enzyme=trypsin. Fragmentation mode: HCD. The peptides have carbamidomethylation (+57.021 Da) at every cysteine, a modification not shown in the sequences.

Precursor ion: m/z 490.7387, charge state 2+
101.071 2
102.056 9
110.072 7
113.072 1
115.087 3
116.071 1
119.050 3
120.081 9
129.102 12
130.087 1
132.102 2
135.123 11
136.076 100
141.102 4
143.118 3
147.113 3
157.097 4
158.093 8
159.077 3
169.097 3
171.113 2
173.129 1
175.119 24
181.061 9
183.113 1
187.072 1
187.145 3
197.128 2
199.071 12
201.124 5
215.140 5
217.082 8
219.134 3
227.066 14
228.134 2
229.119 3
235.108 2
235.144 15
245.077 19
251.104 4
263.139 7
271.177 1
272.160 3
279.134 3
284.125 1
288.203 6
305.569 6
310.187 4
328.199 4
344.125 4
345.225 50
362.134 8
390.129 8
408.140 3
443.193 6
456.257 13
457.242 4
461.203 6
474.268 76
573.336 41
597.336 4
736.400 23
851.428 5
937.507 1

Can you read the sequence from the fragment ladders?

The precursor at m/z 490.7387 with charge 2+ has a neutral mass of 979.463 Da.

y series from the C-terminal end, starting value H2O + H+ (19.018):
y1 175.119: +156.101 = R
y2 288.203: +113.084 = L/I
y3 345.225: +57.022 = G
y4 474.268: +129.043 = E
y5 573.336: +99.068 = V
y6 736.400: +163.064 = Y
y7 851.428: +115.028 = D
Remainder from the last y ion to MH+: 129.04 = E

b series read N-terminus first; origin at a proton (1.007):
b2 245.077: +244.070 = a gap that fits D + E, or M(+15.99) + P (order open)
b3 408.140: +163.063 = Y

Spectrum assigned to EDYVEGLR (calc. 979.461 Da). The mass differences alone cannot distinguish L from I.

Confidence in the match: confident, 99%
Assignments: 102.056 (a1) | 136.076 (Y immonium) | 143.118 (internal-GL-CO) | 158.093 (y1-NH3) | 159.077 (internal-EG-CO) | 171.113 (internal-GL) | 175.119 (y1) | 187.072 (internal-EG) | 201.124 (internal-VE-CO) | 217.082 (a2) | 227.066 (b2-H2O) | 229.119 (internal-VE) | 235.144 (internal-YV-CO) | 245.077 (b2) | 263.139 (internal-YV) | 271.177 (y2-NH3) | 288.203 (y2) | 328.199 (y3-NH3) | 345.225 (y3) | 390.129 (b3-H2O) | 408.140 (b3) | 456.257 (y4-H2O) | 457.242 (y4-NH3) | 474.268 (y4) | 573.336 (y5) | 736.400 (y6) | 851.428 (y7)